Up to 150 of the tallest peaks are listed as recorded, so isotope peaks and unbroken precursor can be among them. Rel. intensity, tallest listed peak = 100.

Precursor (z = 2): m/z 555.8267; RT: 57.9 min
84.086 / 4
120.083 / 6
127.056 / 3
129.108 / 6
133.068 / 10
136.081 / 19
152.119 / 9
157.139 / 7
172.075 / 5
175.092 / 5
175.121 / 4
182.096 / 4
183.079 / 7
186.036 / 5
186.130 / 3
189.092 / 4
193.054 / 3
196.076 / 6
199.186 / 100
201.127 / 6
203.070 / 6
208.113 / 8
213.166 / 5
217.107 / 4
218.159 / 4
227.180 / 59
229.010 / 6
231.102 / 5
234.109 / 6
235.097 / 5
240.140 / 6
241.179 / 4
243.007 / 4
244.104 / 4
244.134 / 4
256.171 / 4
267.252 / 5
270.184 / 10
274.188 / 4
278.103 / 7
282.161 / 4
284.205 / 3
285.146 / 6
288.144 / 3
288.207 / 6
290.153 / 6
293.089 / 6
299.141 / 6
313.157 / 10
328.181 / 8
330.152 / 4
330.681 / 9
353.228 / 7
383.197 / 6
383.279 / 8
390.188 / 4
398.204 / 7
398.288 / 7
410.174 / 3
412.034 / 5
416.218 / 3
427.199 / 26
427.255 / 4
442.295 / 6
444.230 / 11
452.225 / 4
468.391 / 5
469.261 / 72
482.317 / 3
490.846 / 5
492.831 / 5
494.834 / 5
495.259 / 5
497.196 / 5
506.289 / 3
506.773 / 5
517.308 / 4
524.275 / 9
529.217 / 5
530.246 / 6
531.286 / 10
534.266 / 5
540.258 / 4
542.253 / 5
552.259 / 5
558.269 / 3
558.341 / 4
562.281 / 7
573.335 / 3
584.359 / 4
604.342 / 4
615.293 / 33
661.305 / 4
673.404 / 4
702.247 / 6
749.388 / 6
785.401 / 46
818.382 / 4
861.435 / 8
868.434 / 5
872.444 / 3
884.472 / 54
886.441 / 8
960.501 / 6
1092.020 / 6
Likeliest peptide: LIVGLGNPGDR
Match confidence: firm
Modifications: none; Formula: C48H83N15O15; Calculated monoisotopic mass: 1109.6193 Da; Matched intensity: 40%; Backbone bonds with an ion: 8 of 10; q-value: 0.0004; Measured neutral mass: 1109.639 Da
Marked peaks: 175.121 y1, 199.186 a2, 227.180 b2, 270.184 internal IVG, 290.153 y2, 299.141 y6-18^2, 330.152 y3-17, 383.279 b4, 427.199 y4-17, 444.230 y4, 540.258 y5-18, 558.269 y5, 615.293 y6, 785.401 y8, 884.472 y9

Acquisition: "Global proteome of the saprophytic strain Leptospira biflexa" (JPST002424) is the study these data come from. Protein digestion was performed with trypsin. The instrument was Q Exactive.